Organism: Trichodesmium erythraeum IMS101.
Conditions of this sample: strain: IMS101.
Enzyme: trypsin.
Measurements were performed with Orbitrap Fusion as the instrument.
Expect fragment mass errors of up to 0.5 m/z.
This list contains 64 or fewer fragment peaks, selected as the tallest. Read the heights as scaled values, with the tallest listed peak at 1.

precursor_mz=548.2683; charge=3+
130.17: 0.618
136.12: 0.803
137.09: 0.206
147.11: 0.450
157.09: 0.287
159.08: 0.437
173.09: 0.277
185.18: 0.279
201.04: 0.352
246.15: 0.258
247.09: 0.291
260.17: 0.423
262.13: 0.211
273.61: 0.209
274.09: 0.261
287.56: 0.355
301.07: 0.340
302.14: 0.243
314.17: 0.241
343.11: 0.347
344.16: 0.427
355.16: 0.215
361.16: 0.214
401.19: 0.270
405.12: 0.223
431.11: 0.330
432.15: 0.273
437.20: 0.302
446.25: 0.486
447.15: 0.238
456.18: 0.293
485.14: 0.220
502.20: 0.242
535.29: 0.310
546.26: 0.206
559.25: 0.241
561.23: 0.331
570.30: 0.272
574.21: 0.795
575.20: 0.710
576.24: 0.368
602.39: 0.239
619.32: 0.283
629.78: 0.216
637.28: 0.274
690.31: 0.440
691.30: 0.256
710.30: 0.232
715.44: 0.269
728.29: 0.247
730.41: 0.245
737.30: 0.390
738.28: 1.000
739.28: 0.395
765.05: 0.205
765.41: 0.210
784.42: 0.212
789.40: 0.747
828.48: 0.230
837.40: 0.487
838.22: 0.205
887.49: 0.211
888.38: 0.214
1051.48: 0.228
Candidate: QYYHYVVEDWLK (prob. 0.99)
Modified residues: none | Calculated mass: 1641.7827 Da | Precursor mass error: +0.2 ppm | Cleavages seen: 8 of 11 | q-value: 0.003 | Organism: Trichodesmium erythraeum | Measured neutral mass: 1641.783 Da
Fragment annotation:
130.17: 0.618 ?
136.12: 0.803 imm. Y
137.09: 0.206 ?
147.11: 0.450 y1
157.09: 0.287 ?
159.08: 0.437 imm. W
173.09: 0.277 ?
185.18: 0.279 ?
201.04: 0.352 ?
246.15: 0.258 ?
247.09: 0.291 ?
260.17: 0.423 y2
262.13: 0.211 ?
273.61: 0.209 ?
274.09: 0.261 b2-H2O
287.56: 0.355 ?
301.07: 0.340 ?
302.14: 0.243 ?
314.17: 0.241 ?
343.11: 0.347 ?
344.16: 0.427 ?
355.16: 0.215 ?
361.16: 0.214 ?
401.19: 0.270 ?
405.12: 0.223 ?
431.11: 0.330 ?
432.15: 0.273 ?
437.20: 0.302 b3-H2O
446.25: 0.486 y3
447.15: 0.238 ?
456.18: 0.293 ?
485.14: 0.220 ?
502.20: 0.242 ?
535.29: 0.310 ?
546.26: 0.206 ?
559.25: 0.241 ?
561.23: 0.331 y4
570.30: 0.272 ?
574.21: 0.795 b4-H2O
575.20: 0.710 ?
576.24: 0.368 ?
602.39: 0.239 ?
619.32: 0.283 ?
629.78: 0.216 ?
637.28: 0.274 ?
690.31: 0.440 y5
691.30: 0.256 y5 iso1
710.30: 0.232 ?
715.44: 0.269 ?
728.29: 0.247 ?
730.41: 0.245 ?
737.30: 0.390 b5-H2O
738.28: 1.000 b5-NH3
739.28: 0.395 b5-NH3 iso1
765.05: 0.205 ?
765.41: 0.210 ?
784.42: 0.212 ?
789.40: 0.747 y6
828.48: 0.230 ?
837.40: 0.487 ?
838.22: 0.205 ?
887.49: 0.211 ?
888.38: 0.214 y7
1051.48: 0.228 y8